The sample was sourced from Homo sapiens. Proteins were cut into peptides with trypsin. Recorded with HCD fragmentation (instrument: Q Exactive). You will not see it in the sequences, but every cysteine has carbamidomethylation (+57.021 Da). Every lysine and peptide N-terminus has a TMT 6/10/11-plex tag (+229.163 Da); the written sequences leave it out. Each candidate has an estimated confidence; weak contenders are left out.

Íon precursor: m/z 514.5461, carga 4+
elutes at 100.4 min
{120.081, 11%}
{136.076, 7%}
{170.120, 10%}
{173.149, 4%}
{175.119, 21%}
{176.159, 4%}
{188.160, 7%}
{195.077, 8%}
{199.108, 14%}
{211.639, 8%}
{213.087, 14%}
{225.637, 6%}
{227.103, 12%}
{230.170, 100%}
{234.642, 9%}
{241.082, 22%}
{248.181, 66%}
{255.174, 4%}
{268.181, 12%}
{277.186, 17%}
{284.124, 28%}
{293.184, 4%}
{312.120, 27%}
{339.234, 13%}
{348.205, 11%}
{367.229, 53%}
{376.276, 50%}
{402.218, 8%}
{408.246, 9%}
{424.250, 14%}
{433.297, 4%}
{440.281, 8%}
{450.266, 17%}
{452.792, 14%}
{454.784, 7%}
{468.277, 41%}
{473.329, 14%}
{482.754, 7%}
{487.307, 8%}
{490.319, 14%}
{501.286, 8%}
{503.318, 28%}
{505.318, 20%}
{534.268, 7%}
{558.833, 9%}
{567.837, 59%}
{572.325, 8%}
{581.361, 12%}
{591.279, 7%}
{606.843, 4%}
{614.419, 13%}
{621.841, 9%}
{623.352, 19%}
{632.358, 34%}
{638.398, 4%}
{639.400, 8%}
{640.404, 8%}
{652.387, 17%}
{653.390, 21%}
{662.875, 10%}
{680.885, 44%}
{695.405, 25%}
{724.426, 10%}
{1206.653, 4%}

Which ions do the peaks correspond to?
376.276: y1 +K, 452.792: y6++, 503.318: y7++ +T, 567.837: y8++ +E, 632.358: y9++ +E, 680.885: y10++ +P, 367.229: b1 +H, 468.277: b2 +T, 234.642: b2++, 581.361: b3 +L, 695.405: b4 +N, 348.205: b4++, 614.419: y3-NH3, 558.833: y8-H2O++, 623.352: y9-H2O++, 450.266: b2-H2O, 225.637: b2-H2O++, 339.234: a1, 440.281: a2, 199.108: int(PE-CO), 227.103: int(PE), 230.170: tag ion

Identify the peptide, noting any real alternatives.
HTLNPEETSSVVRK (confident, 99%)

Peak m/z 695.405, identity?
The identity of the m/z 695.405 peak is b4: the first 4 residues (HTLN), charge 1+.

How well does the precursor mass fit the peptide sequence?
A theoretical m/z of 514.5454 puts the error at +1.3 ppm.

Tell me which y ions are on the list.
y1, y6, y7, y8, y9 and y10.